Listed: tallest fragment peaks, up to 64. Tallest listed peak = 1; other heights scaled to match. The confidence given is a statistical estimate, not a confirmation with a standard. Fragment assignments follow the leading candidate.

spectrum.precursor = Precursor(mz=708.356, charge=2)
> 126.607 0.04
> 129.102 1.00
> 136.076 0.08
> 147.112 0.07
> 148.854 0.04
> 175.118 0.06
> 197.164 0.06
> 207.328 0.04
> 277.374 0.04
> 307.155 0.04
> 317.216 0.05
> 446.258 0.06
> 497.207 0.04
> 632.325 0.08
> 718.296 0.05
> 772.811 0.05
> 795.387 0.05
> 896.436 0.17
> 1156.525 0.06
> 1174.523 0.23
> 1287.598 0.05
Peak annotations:
- y1, 147.112
- y3, 317.216
- y4, 446.258
- y6, 632.325
- y7, 795.387
- y8, 896.436
- y10, 1174.523
- y11, 1287.598
- b10, 1156.525
- y1-H2O, 129.102
- imm(Y), 136.076
Match: KIYDTYGEEGLK (99%)
Monoisotopic mass: 1414.6980 Da; Explained intensity: 80%; Cleavages seen: 9 of 11; Species: Plasmodium falciparum; Observed mass: 1414.697 Da

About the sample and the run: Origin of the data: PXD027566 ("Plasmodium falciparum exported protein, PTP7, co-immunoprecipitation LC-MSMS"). This sample is of Plasmodium falciparum 3D7 origin. The study characterises PTP7 (PF3D7_0301700), an exported Plasmodium falciparum protein at the Maurer's clefts involved in trafficking the virulence protein EMP1 to the red blood cell surface. GFP-tagged PTP7 was immunoprecipitated from infected red blood cell lysates with GFP-Trap and co-purifying proteins were identified by LC-MS/MS. Conditions of this sample: material: infected red blood cells, mid-trophozoite stage; genotype: PTP7-GFP endogenous tag; treatment: GFP-Trap pull-down of PTP7-GFP; time: mid-trophozoite stage; medium: RPMI 1640 with human serum and AlbuMAX II, human red blood cells; extract: co-immunoprecipitation eluate (GFP-Trap). The protein sample was treated with trypsin for digestion. The data come from Q Exactive HF.